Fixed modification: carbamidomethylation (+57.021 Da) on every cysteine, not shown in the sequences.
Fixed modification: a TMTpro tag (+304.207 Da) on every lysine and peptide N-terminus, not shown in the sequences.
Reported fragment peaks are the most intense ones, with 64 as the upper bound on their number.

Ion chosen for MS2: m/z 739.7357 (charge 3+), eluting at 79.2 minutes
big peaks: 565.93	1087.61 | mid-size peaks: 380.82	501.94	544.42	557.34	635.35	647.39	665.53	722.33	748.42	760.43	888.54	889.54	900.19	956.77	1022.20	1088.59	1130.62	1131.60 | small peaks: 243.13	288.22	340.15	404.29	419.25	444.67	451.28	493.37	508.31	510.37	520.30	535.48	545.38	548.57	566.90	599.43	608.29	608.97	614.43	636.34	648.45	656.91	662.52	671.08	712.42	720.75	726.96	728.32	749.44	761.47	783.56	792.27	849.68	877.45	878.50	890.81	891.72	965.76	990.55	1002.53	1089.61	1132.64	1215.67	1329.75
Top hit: VNELQNQPLELDTMLR (99%)
Calculated monoisotopic mass: 2216.1796 Da; Matched intensity: 81%; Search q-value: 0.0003; Neutral mass: 2216.185 Da; Residues the ladder does not order: N2-E3
What each peak is: 288.22 [y2 +LR] | 419.25 [y3 +M] | 520.30 [y4 +T] | 635.35 [y5 +D] | 748.42 [y6 +L] | 877.45 [y7 +E] | 990.55 [y8 +L] | 1087.61 [y9 +P] | 544.42 [y9++] | 1215.67 [y10 +Q] | 608.29 [y10++] | 1329.75 [y11 +N] | 665.53 [y11++] | 404.29 [b1 +V] | 647.39 [b3 +NE] | 760.43 [b4 +L] | 380.82 [b4++] | 888.54 [b5 +Q] | 1002.53 [b6 +N] | 501.94 [b6++] | 1130.62 [b7 +Q] | 565.93 [b7++] | 614.43 [b8++ +P] | 671.08 [b9++ +L] | 792.27 [b11++ +EL] | 849.68 [b12++ +D] | 900.19 [b13++ +T] | 965.76 [b14++ +M] | 1022.20 [b15++ +L] | 599.43 [y10-H2O++] | 956.77 [b14-H2O++] | 636.34 [y5 iso1] | 648.45 [b3 iso1] | 749.44 [y6 iso1] | 761.47 [b4 iso1] | 878.50 [y7 iso1] | 889.54 [b5 iso1] | 1088.59 [y9 iso1] | 1131.60 [b7 iso1]

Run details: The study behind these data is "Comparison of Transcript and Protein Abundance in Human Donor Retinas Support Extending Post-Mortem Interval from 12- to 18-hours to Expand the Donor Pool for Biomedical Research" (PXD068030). Biological source: Homo sapiens. Sample conditions: material: retina (macular punch inferior to fovea); mixed in multiplex: post-mortem interval 12 h and 18 h, 7 donors; fraction: high pH fraction 23% acetonitrile. Digestion: trypsin. Spectra from Orbitrap Eclipse, fragmentation method CID. Fragment masses are of low resolution, good to about 0.5 m/z.